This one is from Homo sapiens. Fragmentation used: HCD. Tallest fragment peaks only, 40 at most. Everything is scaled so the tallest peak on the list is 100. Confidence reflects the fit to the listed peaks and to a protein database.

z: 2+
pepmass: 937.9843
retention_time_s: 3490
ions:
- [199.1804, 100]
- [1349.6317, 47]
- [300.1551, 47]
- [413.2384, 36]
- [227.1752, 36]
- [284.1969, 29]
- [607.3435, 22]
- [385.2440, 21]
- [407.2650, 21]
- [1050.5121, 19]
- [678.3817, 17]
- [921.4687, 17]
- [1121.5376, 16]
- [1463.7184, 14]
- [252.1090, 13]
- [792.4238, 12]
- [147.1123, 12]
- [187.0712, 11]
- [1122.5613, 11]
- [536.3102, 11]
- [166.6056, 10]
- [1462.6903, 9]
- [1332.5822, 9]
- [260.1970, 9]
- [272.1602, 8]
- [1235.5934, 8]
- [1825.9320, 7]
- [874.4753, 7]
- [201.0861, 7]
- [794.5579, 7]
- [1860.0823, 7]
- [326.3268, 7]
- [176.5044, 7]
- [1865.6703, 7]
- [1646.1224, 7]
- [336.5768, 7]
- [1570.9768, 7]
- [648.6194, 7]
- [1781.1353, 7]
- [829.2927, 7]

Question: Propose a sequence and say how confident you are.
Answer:
* LIGEIGGNAEENAAEFLK	high, 99%

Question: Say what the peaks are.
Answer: 147.1123 -> y1; 187.0712 -> internal-GE; 199.1804 -> a2; 201.0861 -> internal-AE; 227.1752 -> b2; 260.1970 -> y2; 284.1969 -> b3; 300.1551 -> internal-IGE; 385.2440 -> a4; 407.2650 -> y3; 413.2384 -> b4; 536.3102 -> y4; 607.3435 -> y5; 678.3817 -> y6; 792.4238 -> y7; 921.4687 -> y8; 1050.5121 -> y9; 1121.5376 -> y10; 1235.5934 -> y11; 1349.6317 -> y13

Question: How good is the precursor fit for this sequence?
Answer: Against the calculated m/z of 937.9784, the error is +6.3 ppm.

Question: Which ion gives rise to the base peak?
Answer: The identity of the m/z 199.1804 peak is a2: the first 2 residues (LI), charge 1+, minus CO.

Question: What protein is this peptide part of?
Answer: Succinate--CoA ligase [ADP/GDP-forming] subunit alpha, mitochondrial (SUCLG1, P53597), residues 254 to 271.

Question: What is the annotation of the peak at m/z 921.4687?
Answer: The peak at m/z 921.4687 is the ion y8, which here means the last 8 residues (ENAAEFLK), charge 1+.